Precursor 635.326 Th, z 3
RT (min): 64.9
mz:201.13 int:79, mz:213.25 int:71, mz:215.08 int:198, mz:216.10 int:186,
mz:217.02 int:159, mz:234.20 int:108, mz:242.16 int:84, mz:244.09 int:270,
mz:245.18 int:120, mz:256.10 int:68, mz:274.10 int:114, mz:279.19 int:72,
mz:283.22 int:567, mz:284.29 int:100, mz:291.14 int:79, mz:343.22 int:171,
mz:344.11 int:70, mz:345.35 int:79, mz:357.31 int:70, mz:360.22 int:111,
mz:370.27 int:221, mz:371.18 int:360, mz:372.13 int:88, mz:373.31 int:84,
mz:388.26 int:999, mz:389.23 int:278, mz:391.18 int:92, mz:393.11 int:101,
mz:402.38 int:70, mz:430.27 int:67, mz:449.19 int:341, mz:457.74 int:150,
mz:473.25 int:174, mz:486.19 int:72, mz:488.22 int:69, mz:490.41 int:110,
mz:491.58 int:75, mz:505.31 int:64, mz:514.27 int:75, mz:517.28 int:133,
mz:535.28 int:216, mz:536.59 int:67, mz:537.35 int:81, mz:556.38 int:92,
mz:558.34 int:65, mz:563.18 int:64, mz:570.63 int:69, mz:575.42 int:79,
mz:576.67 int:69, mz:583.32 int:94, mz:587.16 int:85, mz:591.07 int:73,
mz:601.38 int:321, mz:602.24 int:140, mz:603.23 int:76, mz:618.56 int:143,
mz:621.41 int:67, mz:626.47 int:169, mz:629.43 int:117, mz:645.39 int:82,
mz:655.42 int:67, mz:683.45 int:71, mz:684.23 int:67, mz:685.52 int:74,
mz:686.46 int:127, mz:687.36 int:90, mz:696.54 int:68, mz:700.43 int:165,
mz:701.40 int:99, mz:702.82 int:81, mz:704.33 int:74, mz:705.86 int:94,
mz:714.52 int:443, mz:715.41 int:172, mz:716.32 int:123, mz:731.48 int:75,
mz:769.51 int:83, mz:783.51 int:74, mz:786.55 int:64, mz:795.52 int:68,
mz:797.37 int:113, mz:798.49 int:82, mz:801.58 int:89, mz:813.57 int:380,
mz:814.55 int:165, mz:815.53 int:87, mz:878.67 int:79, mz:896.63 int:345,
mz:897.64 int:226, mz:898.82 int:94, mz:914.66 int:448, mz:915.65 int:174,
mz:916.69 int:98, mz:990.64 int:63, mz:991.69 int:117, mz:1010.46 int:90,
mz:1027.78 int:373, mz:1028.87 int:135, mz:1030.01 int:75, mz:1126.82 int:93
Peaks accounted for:
234.20: y2
388.26: y4
535.28: y5
990.64: y9
357.31: b3
601.38: b5
714.52: b6
813.57: b7
914.66: b8
1027.78: b9
1126.82: b10
621.41: b11^2
685.52: b12^2
370.27: y4-18
645.39: y6-18
696.54: b6-18
795.52: b7-18
686.46: a6
389.23: y4+i
602.24: b5+i
715.41: b6+i
814.55: b7+i
915.65: b8+i
1028.87: b9+i
Peptide call: IKDEDIVTLVDQFPGQS
Estimated probability: 0.99
Modifications: none; Monoisotopic mass: 1902.9575 Da; Neutral mass: 1902.956 Da; Specificity: one end was not made by the enzyme

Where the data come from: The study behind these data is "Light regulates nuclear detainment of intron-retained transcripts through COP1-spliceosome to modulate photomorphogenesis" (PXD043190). Sampled organism(s): Arabidopsis thaliana. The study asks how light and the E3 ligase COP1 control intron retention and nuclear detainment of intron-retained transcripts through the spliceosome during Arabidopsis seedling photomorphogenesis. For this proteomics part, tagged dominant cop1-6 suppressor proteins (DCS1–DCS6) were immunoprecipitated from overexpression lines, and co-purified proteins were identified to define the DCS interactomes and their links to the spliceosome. Conditions of this sample: genotype: DCS4 overexpression (Flag tag); treatment: immunoprecipitation bait DCS4 (Flag tag). The digest was prepared with trypsin. Mass spectrometer: Orbitrap Fusion. Fragmentation method: HCD. Fragment masses are of low resolution, good to about 0.5 m/z.